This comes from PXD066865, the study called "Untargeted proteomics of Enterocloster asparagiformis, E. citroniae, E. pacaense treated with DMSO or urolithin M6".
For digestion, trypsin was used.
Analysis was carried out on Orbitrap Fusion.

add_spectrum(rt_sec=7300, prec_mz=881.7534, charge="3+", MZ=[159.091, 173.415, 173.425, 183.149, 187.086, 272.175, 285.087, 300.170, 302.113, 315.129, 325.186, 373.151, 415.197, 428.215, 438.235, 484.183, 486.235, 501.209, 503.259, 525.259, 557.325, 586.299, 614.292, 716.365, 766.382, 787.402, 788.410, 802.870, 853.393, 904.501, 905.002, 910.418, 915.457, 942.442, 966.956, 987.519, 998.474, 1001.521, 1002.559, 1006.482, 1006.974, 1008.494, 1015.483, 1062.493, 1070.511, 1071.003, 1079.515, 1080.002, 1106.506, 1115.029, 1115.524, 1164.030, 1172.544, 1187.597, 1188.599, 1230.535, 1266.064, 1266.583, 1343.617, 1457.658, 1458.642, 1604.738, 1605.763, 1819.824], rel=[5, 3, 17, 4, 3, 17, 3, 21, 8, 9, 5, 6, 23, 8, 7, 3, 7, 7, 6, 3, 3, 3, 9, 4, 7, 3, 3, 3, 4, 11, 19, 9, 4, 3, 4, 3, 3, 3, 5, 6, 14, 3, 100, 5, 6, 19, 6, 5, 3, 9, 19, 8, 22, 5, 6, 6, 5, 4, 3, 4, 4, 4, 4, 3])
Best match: IWDAQPINTFNLDSFDRGDYQK 0.99
PTMs: none
Theoretical neutral mass: 2642.2401 Da
Backbone bonds with an ion: 13 of 21
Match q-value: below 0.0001
Source protein: Alpha-1,4 glucan phosphorylase (glgP, C0D3N1)
Organism: [Clostridium] asparagiforme
Observed mass: 2642.238 Da
Interpreted peaks: 159.091 Imm-W, 272.175 a2, 300.170 b2, 302.113 internal WD, 315.129 internal DAQ, 325.186 internal PIN, 373.151 internal WDA, 415.197 b3, 438.235 y3, 486.235 b4, 501.209 internal WDAQ, 586.299 a5, 614.292 b5, 766.382 y6, 802.870 y13 2+, 853.393 y14 2+, 910.418 y15 2+, 966.956 y16 2+, 1006.482 y17-H2O 2+, 1006.974 y17-NH3 2+, 1015.483 y17 2+, 1070.511 y18-H2O 2+, 1071.003 y18-NH3 2+, 1079.515 y18 2+, 1115.029 y19 2+, 1115.524 y19 2+ isotope, 1164.030 y20-NH3 2+, 1172.544 y20 2+, 1230.535 y10, 1343.617 y11, 1457.658 y12, 1604.738 y13, 1819.824 y15